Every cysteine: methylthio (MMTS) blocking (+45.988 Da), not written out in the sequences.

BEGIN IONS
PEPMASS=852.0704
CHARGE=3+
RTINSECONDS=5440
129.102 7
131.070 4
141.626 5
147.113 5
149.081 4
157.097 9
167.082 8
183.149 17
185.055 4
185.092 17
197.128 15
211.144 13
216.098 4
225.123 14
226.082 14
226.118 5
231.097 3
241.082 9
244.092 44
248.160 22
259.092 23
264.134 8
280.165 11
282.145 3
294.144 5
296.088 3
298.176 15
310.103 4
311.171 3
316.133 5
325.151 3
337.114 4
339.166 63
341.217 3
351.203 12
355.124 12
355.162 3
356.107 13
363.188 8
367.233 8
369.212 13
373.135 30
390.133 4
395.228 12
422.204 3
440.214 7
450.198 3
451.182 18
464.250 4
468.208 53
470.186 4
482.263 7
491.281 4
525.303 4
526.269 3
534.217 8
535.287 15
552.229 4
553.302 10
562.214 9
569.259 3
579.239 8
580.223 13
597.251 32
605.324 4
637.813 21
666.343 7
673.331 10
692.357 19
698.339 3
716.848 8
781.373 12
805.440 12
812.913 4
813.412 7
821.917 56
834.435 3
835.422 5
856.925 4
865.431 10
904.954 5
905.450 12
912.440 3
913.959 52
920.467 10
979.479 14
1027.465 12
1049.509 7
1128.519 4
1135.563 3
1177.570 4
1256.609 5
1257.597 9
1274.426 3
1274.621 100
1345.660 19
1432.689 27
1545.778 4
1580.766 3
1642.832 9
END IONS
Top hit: (-17.03)-QLNEEMPSPLSAPQEDISNKDTK
Match probability: 99%
Modified residues: cyclisation to pyroglutamate on the N-terminus; Theoretical neutral mass: 2553.1905 Da; Precursor error: -0.4 ppm; Explained intensity: 84%; Bonds covered: 21 of 22; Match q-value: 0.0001; Protein: Uncharacterized protein (AXG93_773s1860, A0A176WCI0); Precursor neutral mass: 2553.189 Da
Ions assigned: 129.102 y1-18 | 147.113 y1 | 157.097 int(PS-28) | 167.082 int(PS-18) | 183.149 int(PL-28) | 185.092 int(PS) | 197.128 a2 | 211.144 int(PL) | 216.098 int(NE-28) | 225.123 b2 | 226.082 int(NE-18) | 226.118 int(PQ) | 231.097 int(EE-28) | 241.082 int(EE-18) | 244.092 int(NE) | 248.160 y2 | 259.092 int(EE) | 264.134 int(PSP-18) | 280.165 int(SPL-18) | 282.145 int(PSP) | 298.176 int(SPL) | 311.171 a3 | 316.133 int(MPS) | 339.166 b3 | 355.124 int(NEE-18) | 355.162 int(PQE) | 363.188 y3 | 369.212 int(PLSA) | 373.135 int(NEE) | 390.133 int(EEM) | 395.228 int(PSPL) | 440.214 a4 | 450.198 b4-18 | 451.182 b4-17 | 468.208 b4 | 470.186 int(PQED) | 482.263 int(PSPLS) | 491.281 y4 | 569.259 a5 | 579.239 b5-18 | 580.223 b5-17 | 597.251 b5 | 605.324 y5 | 637.813 y11^2+ | 673.331 y12^2+ | 692.357 y6 | 716.848 y13^2+ | 805.440 y7 | 812.913 y15-18^2+ | 813.412 y15-18^2+ 13C | 821.917 y15^2+ | 856.925 y16-17^2+ | 865.431 y16^2+ | 904.954 y17-18^2+ | 905.450 y17-17^2+ | 913.959 y17^2+ | 920.467 y8 | 979.479 y18^2+ | 1049.509 y9 | 1177.570 y10 | 1256.609 y11-18 | 1257.597 y11-17 | 1274.621 y11 | 1345.660 y12 | 1432.689 y13 | 1545.778 y14 | 1642.832 y15

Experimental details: This sample is of Marchantia polymorpha origin. Protease used: trypsin. Instrument: Orbitrap Exploris 480; fragmentation: HCD.